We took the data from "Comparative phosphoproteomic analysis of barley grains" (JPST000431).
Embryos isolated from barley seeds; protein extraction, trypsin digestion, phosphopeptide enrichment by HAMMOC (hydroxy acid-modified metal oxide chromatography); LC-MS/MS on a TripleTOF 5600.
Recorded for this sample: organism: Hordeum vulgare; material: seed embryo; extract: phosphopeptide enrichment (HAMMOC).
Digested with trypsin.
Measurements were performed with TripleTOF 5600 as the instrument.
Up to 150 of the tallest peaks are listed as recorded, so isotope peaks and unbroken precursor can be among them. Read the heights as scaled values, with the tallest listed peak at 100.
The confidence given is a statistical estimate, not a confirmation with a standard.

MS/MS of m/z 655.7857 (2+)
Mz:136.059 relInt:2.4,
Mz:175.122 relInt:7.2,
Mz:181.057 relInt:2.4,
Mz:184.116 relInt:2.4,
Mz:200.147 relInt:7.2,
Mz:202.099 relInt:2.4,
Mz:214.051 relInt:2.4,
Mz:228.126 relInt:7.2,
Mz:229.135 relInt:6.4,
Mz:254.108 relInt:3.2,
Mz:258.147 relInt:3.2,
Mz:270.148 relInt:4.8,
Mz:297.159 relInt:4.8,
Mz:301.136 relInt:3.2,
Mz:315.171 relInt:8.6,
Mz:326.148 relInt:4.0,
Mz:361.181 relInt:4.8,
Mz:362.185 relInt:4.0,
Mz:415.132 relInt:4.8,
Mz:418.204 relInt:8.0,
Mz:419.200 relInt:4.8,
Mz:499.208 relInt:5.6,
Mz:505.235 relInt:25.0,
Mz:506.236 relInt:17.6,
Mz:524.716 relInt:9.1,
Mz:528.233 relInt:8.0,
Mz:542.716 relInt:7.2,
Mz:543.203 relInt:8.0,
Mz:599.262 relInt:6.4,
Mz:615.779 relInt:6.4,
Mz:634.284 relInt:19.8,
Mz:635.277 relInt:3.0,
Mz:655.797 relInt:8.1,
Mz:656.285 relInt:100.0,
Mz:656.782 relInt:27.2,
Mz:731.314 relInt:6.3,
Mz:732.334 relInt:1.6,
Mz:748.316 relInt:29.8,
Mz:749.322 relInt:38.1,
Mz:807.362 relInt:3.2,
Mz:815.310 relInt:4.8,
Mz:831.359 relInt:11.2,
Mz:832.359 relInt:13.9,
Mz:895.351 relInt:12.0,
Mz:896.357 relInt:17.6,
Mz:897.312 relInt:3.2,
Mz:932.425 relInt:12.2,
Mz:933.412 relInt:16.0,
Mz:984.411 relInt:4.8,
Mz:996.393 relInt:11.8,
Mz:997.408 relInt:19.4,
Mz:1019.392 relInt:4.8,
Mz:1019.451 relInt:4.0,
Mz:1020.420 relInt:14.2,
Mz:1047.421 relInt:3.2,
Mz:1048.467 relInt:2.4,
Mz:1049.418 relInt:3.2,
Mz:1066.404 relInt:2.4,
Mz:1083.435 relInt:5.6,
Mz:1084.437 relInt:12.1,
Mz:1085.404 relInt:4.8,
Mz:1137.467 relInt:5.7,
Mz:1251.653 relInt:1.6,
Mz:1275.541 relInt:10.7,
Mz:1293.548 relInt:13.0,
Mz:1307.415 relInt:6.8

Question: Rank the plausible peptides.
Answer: GGLSTM(+15.99)NESGGER, near certain, 99%

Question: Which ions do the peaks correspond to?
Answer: 175.122: y1, 258.147: internal GLS, 297.159: b4-H2O, 315.171: b4, 361.181: y3, 418.204: y4, 505.235: y5, 506.236: y5 13C, 634.284: y6, 748.316: y7, 831.359: y8-CH4SO, 895.351: y8, 996.393: y9, 1066.404: y10-NH3, 1083.435: y10

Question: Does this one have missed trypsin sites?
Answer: None present.

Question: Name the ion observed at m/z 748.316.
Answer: The ion observed at m/z 748.316 is y7. It represents the last 7 residues (NESGGER), charge 1+.